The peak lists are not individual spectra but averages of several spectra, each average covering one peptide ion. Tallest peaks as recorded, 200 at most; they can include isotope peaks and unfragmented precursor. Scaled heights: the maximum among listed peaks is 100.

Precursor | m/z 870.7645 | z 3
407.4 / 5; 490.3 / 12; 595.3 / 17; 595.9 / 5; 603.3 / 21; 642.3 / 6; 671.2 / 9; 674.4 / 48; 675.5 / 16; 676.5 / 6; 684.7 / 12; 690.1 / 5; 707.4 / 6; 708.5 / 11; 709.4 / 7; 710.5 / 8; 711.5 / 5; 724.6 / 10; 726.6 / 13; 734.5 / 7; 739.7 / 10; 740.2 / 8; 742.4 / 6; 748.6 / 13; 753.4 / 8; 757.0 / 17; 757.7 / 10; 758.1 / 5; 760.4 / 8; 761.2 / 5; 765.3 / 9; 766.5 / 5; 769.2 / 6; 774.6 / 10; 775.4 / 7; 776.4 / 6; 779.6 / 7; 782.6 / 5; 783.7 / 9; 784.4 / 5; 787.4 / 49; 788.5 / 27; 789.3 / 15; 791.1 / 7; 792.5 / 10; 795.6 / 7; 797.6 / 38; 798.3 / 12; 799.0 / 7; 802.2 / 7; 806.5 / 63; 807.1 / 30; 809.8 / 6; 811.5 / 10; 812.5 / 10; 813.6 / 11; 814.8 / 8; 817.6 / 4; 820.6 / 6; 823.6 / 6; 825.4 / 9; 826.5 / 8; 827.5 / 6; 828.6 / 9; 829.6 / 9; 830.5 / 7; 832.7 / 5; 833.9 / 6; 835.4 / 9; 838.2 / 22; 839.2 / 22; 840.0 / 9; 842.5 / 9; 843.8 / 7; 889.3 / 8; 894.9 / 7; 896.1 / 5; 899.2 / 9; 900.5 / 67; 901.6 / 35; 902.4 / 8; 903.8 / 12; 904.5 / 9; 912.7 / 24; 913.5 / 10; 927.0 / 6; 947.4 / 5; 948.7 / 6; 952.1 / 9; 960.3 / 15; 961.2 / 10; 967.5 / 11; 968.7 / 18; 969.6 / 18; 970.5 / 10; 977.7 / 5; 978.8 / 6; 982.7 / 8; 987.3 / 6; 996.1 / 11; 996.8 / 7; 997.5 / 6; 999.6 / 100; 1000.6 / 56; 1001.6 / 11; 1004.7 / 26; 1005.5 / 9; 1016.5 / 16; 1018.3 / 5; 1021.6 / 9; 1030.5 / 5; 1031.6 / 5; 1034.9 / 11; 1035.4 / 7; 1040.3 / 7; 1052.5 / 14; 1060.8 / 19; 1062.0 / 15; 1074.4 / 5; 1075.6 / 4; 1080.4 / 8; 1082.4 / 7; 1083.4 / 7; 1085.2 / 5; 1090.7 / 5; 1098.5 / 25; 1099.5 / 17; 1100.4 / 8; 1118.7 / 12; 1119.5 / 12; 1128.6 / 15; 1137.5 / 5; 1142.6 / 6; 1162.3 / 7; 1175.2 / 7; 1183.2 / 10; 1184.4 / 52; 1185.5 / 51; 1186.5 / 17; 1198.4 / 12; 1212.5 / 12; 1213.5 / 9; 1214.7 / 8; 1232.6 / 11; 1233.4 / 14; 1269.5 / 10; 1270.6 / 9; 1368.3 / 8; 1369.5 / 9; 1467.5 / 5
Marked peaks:
490.3	y4
603.3	y5 +L
674.4	y6 +A
787.4	y7 +L
900.5	y8 +L
999.6	y9 +V
1098.5	y10 +V
1184.4	y22²⁺
1082.4	b10
671.2	b12²⁺ +MQ
757.0	b14²⁺ +GN
806.5	b15²⁺ +V
1004.7	b19²⁺
1118.7	b21²⁺ +LD
1183.2	b22²⁺ +E
1232.6	b23²⁺ +V
675.5	y6+i
788.5	y7+i
901.6	y8+i
1000.6	y9+i
1099.5	y10+i
Suggested sequence: DKPSYGM(ox)ATDMQGNVVLLALDEVK
Estimated probability: 0.95
Mods: oxidation on M7
Molecular formula: C112H184N28O39S2
Calculated mass: 2609.2717 Da
Matched intensity: 35%
Cleavages seen: 13 of 23
From protein: Periplasmic chaperone PpiD (ppiD, P0ADY1)
Protein positions: 553-576
Stretches of unproven order: D1-K2, P3-D10, M11-Q12, G13-N14

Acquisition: Sample source (organism): Escherichia coli. Peptides were fragmented with CID. Fragment tolerance: 0.5 m/z.